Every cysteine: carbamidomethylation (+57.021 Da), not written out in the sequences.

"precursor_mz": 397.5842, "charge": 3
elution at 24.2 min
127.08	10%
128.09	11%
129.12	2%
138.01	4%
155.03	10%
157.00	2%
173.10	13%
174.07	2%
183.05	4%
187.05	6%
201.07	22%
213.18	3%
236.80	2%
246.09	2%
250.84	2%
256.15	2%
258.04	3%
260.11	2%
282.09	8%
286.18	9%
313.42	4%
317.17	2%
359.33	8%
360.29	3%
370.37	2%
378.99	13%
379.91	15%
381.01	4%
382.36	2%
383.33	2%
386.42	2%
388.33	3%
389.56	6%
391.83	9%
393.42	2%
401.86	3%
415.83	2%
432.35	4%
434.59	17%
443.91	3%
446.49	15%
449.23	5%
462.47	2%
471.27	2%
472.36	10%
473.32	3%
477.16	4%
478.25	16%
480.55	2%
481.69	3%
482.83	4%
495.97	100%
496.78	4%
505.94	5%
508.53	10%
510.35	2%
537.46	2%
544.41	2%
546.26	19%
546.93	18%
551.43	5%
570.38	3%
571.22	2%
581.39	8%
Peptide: VTVLAHLGRPK 0.98
Mods: none; Elemental formula: C54H95N17O13; Monoisotopic mass: 1189.7295 Da; Matched intensity: 40%; Backbone bonds with an ion: 4 of 10; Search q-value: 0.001; From protein: Phosphoglycerate kinase (pgk, U1F9C7); Protein positions: 53-63; Taxon: Cutibacterium granulosum
What each peak is:
a2: 173.10
b2: 201.07
y5^2: 286.18
precursor-18^3: 391.83
y8^2: 446.49
y9^2: 495.97
y10^2: 546.26
y5: 570.38

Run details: The sample was prepared from Cutibacterium granulosum DSM 20700. Cleaved with trypsin. The spectra come from Orbitrap Fusion Lumos, and fragmentation was by CID. Fragment tolerance: 0.5 m/z.